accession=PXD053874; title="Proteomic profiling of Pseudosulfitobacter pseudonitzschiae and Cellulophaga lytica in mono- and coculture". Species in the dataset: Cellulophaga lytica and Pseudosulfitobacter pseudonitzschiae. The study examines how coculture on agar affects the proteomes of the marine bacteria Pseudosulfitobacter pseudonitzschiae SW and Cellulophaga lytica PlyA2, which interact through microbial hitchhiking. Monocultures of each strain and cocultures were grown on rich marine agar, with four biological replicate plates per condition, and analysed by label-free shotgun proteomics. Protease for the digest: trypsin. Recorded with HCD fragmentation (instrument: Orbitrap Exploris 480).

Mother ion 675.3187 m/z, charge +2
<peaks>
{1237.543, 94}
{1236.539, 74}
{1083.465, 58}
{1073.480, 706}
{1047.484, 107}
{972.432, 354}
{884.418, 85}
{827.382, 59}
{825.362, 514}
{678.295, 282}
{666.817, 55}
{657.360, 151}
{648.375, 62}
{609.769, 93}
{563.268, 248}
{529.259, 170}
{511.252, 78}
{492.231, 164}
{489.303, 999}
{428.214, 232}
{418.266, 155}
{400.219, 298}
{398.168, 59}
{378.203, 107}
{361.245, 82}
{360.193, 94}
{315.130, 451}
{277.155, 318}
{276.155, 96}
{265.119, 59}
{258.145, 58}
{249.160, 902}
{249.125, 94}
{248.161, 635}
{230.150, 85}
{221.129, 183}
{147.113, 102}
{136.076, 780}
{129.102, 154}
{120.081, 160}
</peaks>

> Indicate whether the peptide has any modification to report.
No, nothing to report.

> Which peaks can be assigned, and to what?
120.081 imm F, 129.102 y1-H2O, 136.076 imm Y, 147.113 y1, 221.129 int. TF-CO, 249.125 int. TF, 249.160 a2, 258.145 y2-H2O, 265.119 int. YT, 276.155 y2, 277.155 b2, 360.193 b3-H2O, 378.203 b3, 492.231 y4, 563.268 y5, 609.769 y10-H2O²⁺, 678.295 y6, 825.362 y7, 972.432 y8, 1073.480 y9, 1236.539 y10, 1237.543 y10 iso1

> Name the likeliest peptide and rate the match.
* LYTFFDASEEK (0.99)